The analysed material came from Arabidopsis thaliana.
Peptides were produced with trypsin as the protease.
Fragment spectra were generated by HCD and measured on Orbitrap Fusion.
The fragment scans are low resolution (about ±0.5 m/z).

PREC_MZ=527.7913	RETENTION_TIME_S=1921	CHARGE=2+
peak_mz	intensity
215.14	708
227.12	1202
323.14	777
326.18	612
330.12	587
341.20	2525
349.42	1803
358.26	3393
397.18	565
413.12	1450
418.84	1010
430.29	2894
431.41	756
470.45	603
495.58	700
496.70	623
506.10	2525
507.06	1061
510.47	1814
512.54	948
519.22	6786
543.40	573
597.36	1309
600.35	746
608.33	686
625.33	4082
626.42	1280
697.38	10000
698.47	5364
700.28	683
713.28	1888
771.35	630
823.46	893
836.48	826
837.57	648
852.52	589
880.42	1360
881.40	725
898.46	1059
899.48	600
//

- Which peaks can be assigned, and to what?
  y2-NH3: 215.14
a4: 330.12
b4-NH3: 341.20
y7++: 349.42
b4: 358.26
y4-NH3: 413.12
y4: 430.29
y4 isotope: 431.41
precursor-H2O++: 519.22
y5: 543.40
a7: 597.36
y6: 600.35
b7-NH3: 608.33
b7: 625.33
b7 isotope: 626.42
y7: 697.38
y7 isotope: 698.47
b9: 823.46
y8-NH3: 836.48
a10: 852.52
b10: 880.42
b10 isotope: 881.40

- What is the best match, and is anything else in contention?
  - GGSRPGLPTGR, probability 99%

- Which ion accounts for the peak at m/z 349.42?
  The peak at m/z 349.42 belongs to y7++, i.e. the last 7 residues (PGLPTGR), charge 2+.